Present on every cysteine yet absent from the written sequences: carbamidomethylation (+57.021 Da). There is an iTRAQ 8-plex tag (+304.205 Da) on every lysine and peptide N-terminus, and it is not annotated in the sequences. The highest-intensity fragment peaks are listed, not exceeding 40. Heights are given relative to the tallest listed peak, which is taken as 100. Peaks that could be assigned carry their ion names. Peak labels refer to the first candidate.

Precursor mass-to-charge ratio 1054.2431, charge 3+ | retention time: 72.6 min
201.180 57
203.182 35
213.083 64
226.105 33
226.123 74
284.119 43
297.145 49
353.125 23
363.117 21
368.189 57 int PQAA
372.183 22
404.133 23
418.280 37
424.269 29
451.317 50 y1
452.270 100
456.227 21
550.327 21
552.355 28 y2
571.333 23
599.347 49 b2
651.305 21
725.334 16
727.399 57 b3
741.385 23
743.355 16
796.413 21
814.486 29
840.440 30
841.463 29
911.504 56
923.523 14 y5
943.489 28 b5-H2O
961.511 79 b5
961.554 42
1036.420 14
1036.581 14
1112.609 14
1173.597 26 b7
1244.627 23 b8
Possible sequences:
  FFQSFPDALIDGDPQAALEELTK (fairly high)
Chemical formula: C131[13C]14H222N32[15N]2O44; Mass error: +15.3 ppm; Cleavages seen: 8 of 22; Species: Rattus norvegicus; Measured neutral mass: 3159.707 Da; Stretches of unproven order: F1-F2, S4-F5, P6-D7, L9-L18, E19-L21

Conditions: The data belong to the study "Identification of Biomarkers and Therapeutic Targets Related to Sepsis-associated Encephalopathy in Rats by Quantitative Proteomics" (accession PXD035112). Origin (species): Rattus norvegicus. The study looks for brain proteins altered in sepsis-associated encephalopathy in a rat model. Rats got cecal ligation and puncture (CLP) or sham surgery, whole brains were taken 24 h later, and pooled brain lysates from both groups were compared by isobaric-labelled quantitative proteomics. Sample details: strain: Sprague-Dawley; material: whole brain tissue; time: 24 h after surgery; mixed groups: cecal ligation and puncture sepsis and sham surgery. Proteins were subjected to digestion with trypsin. The spectra were recorded on TripleTOF 5600.